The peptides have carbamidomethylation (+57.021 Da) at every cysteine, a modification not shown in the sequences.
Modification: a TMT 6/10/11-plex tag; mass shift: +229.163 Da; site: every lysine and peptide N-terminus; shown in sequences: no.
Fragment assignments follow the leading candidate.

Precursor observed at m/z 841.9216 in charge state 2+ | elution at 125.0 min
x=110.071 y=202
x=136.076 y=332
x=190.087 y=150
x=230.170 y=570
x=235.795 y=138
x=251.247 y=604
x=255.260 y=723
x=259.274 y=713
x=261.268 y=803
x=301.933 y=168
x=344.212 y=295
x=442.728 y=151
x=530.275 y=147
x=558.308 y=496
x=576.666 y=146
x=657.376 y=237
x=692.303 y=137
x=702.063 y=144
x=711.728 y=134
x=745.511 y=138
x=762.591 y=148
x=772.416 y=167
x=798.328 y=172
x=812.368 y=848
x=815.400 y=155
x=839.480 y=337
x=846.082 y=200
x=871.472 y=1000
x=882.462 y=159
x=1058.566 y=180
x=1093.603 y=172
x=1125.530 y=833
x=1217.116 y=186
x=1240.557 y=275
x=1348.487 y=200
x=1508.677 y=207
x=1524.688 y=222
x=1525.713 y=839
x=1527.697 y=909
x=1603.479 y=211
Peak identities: Imm-Y = 136.076; cleaved tag = 230.170; b1 = 344.212; b3 = 558.308; b4 = 657.376; y6 = 812.368; b6 = 871.472; y9 = 1125.530; y10 = 1240.557
Best candidate: NVDVVDYVCQSR
Confidence in the match: very likely
Competing matches: none
Calculated monoisotopic mass: 1681.8297 Da
Matched intensity: 35%
Backbone bonds with an ion: 5 of 11
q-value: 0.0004
Protein match: Tyrosine-protein kinase (MGAL_10B061518, A0A8B6GTZ4)
Protein positions: 581-592
Order not shown by the fragments: V5-D6, Y7-R12

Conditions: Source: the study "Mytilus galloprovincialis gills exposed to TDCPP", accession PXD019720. Origin (species): Mytilus galloprovincialis. Sample details: run type: fraction series; material: gills; mixed conditions: control, solvent control (acetone) and TDCPP 10 µg/L at 7 and 28 days; extract: high pH reversed-phase peptide fraction; fraction: fraction 3. Enzymatic digestion was performed using trypsin. Tandem mass spectra were obtained on LTQ Orbitrap Elite.